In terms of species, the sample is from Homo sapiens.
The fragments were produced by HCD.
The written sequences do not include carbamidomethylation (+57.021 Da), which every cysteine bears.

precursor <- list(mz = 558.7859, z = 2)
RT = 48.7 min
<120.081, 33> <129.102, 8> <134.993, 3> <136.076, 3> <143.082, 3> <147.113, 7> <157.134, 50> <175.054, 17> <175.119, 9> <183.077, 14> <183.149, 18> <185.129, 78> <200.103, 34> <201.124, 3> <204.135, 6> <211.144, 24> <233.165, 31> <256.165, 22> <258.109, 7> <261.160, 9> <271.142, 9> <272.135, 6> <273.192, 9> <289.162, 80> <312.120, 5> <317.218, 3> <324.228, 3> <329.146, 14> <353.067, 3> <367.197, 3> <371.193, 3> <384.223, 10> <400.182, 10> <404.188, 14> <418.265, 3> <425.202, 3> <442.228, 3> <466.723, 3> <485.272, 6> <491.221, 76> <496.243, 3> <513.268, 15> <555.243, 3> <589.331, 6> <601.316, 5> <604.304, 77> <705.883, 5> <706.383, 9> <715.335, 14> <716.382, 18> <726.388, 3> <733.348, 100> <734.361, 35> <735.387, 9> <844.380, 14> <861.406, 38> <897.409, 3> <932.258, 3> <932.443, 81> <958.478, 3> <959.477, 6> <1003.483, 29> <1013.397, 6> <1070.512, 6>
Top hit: IAAQELSDNR (confident)
Formula: C45H77N15O18
Taxon: Homo sapiens
Precursor neutral mass: 1115.557 Da
Residues the ladder does not order: none
Interpreted peaks: 733.348 -> y6; 932.443 -> y8; 289.162 -> y2; 185.129 -> b2; 604.304 -> y5; 491.221 -> y4; 157.134 -> a2; 861.406 -> y7; 200.103 -> int. AQ; 1003.483 -> y9; 256.165 -> b3; 513.268 -> b5; 404.188 -> y3; 715.335 -> y6-18; 329.146 -> int. AQE; 844.380 -> y7-17; 400.182 -> int. AAQE; 384.223 -> b4; 175.119 -> y1; 271.142 -> int. AAQ; 258.109 -> int. QE; 272.135 -> y2-17; 485.272 -> a5; 201.124 -> int. LS; 442.228 -> int. AQEL; 466.723 -> y8^2+; 143.082 -> int. AA; 496.243 -> b5-17; 371.193 -> int. QEL; 367.197 -> b4-17